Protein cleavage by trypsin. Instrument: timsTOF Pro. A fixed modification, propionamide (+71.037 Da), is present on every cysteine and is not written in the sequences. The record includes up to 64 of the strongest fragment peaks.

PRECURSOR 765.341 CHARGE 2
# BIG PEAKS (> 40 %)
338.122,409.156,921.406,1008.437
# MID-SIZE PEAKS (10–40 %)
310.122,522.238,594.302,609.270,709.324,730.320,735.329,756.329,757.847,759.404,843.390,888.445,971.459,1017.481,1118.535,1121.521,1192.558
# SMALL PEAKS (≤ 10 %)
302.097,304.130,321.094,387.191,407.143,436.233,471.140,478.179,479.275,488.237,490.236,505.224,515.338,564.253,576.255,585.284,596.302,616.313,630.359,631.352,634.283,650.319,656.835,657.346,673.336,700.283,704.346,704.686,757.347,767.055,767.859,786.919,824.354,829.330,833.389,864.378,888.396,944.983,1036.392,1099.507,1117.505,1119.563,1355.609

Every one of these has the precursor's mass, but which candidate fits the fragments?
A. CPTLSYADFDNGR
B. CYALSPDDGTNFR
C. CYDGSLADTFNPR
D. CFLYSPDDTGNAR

B fits best. Count of matched b and y ions: 1 for A, 11 for B, 3 for C and 1 for D.

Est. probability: 0.99
Annotation: 436.233 y3; 594.302 y5; 709.324 y6; 824.354 y7; 921.406 y8; 1008.437 y9; 1121.521 y10; 1192.558 y11; 409.156 b3; 522.238 b4; 609.270 b5; 310.122 a2; 756.329 precursor-H2O++